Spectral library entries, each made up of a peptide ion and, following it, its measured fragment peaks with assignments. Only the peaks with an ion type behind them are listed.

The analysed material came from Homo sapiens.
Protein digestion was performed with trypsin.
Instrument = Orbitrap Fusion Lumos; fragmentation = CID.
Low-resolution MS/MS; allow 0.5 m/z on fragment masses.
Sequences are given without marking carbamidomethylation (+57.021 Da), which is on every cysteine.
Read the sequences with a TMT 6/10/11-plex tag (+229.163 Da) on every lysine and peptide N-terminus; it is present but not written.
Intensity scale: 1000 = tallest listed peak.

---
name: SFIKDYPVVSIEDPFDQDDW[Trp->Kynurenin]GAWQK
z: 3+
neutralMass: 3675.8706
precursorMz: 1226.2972
mz_array: [376.30, 504.36, 525.57, 690.48, 691.42, 705.16, 754.66, 761.40, 789.12, 798.22, 818.42, 819.50, 845.73, 863.63, 919.32, 976.84, 991.49, 1008.56, 1025.29, 1049.63, 1050.65, 1123.55, 1124.62, 1156.37, 1212.69, 1213.69, 1238.59, 1335.49, 1349.60, 1366.65, 1367.63, 1408.78, 1409.81, 1481.73, 1482.67, 1507.90, 1508.87, 1707.78, 1708.81, 1709.86, 1725.76, 1952.89, 1953.87]
intensity_array: [32, 37, 214, 92, 50, 141, 217, 32, 124, 112, 74, 37, 143, 100, 200, 1000, 21, 105, 26, 163, 101, 94, 62, 250, 49, 41, 46, 100, 45, 91, 66, 41, 43, 50, 47, 69, 66, 37, 67, 38, 184, 108, 65]
ion: ["y1", "y2", "b5++", "y3", "y3 iso1", "b8++", "b9++", "y4", "b10-H2O++", "b10++", "y5", "y5 iso1", "b11-H2O++", "y12++", "b12++", "b13++", "y6-NH3", "y6", "b14++", "b5", "b5 iso1", "y7", "y7 iso1", "b16++", "b6", "b6 iso1", "y8", "b19++", "y9-NH3", "y9", "y9 iso1", "b8", "b8 iso1", "y10", "y10 iso1", "b9", "b9 iso1", "y12-H2O", "y12-NH3", "y12-NH3 iso1", "y12", "y14-NH3", "y14-NH3 iso1"]
Match probability: 0.90

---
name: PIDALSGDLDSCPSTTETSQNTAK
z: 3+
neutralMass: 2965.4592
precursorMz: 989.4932
mz_array: [376.29, 447.33, 548.40, 604.80, 626.32, 655.37, 662.37, 728.44, 737.38, 738.34, 739.33, 747.44, 790.38, 791.50, 826.50, 827.62, 859.48, 861.95, 870.90, 877.49, 928.65, 960.54, 998.41, 1045.45, 1079.95, 1107.52, 1108.51, 1111.59, 1144.23, 1152.98, 1208.53, 1210.15, 1226.60, 1227.56, 1251.70, 1260.71, 1287.15, 1313.62, 1314.71, 1473.69, 1474.54, 1493.72, 1657.78]
intensity_array: [299, 248, 200, 75, 87, 64, 276, 71, 141, 283, 356, 1000, 177, 64, 96, 266, 136, 247, 289, 374, 91, 114, 186, 122, 79, 150, 72, 319, 127, 68, 151, 321, 285, 94, 156, 477, 388, 233, 149, 842, 240, 187, 90]
ion: ["y1", "y2", "y3", "y9++", "b4", "y10++", "y4", "b12-H2O++", "b12++", "y12-H2O++", "b5", "y12++", "y5", "y5 iso1", "b6", "y13++", "y6-H2O", "y14-H2O++", "y14++ or b15-H2O++", "y6", "y15++", "y7-H2O", "b8", "b18++", "b19-H2O++", "y8", "y8 iso1", "b9", "b20-H2O++", "b20++", "y9", "b21++", "b10", "b10 iso1", "b22-H2O++", "b22++", "b23-H2O++", "b11", "b11 iso1", "b12", "b12 iso1", "y12", "b14"]
Match probability: 0.98